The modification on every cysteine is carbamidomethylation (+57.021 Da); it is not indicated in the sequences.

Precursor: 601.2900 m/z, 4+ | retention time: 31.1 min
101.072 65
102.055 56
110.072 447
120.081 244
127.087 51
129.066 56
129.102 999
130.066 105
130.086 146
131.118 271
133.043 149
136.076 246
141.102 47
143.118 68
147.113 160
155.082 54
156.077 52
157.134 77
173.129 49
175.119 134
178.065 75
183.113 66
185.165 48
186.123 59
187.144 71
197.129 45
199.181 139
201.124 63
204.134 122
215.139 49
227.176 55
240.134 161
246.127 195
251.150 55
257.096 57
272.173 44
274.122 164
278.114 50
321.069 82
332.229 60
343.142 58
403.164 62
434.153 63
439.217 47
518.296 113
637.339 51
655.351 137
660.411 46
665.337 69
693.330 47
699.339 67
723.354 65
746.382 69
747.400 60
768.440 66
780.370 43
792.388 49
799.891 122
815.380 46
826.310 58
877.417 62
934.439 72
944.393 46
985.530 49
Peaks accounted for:
E immonium: 102.055
H immonium: 110.072
F immonium: 120.081
y1-H2O: 129.102
y1-NH3: 130.086
C(cam) immonium: 133.043
Y immonium: 136.076
y1: 147.113
y2-H2O: 186.123
y2: 204.134
a2: 246.127
b2: 274.122
int. GYG: 278.114
y3: 332.229
int. CLE: 403.164
b3: 434.153
y5: 518.296
y6-H2O: 637.339
y6: 655.351
y12++: 665.337
y7: 768.440
y15++: 799.891
Matches:
1. LCCLEKGPN[Deamidated]GYGFHLHGEKGK - 99%
Mods: deamidation on N9; Formula: C105H160N30O31S2; Error: +0.1 ppm; Backbone bonds with an ion: 10 of 20; Source protein: Na(+)/H(+) exchange regulatory cofactor NHE-RF1 (NHERF1, O14745); Order not fixed by the main ion series: L1-C2, L4-K6, G7-N9, G10-H14, G17-E18

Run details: Derived from Homo sapiens. Sample conditions: strain: ZR-75-1; material: cultured breast cancer cells; health: breast carcinoma cell line; method: label-free LC-MS/MS, Q Exactive. The digestion used trypsin. Tandem mass spectra were obtained by HCD.